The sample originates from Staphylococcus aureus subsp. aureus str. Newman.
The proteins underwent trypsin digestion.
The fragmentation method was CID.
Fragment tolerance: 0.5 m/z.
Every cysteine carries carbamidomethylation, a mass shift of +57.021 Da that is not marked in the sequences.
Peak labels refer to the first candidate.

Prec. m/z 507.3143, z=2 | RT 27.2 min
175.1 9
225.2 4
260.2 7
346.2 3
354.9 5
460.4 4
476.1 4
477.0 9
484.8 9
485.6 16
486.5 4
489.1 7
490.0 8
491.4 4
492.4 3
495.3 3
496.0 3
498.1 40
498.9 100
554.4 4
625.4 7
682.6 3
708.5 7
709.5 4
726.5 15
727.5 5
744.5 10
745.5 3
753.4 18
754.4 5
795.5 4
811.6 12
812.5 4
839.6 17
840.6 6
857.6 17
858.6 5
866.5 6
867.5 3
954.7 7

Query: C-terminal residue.
R (arginine).

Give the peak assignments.
| m/z | ion |
|---|---|
| 498.1 | p-H2O++ |
| 839.6 | b8 |
| 857.6 | y8 |
| 726.5 | b7 |
| 811.6 | a8 |
| 744.5 | y7 |
| 175.1 | y1 |
| 708.5 | b7-H2O |
| 625.4 | b6 |
| 858.6 | y8 13C |
| 554.4 | b5 |
| 460.4 | y4 |
| 745.5 | y7 13C |

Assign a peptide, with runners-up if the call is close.
RLGINATIR (high)

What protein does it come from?
Probable dual-specificity RNA methyltransferase RlmN (rlmN, A6QGB8), residues 332 to 340.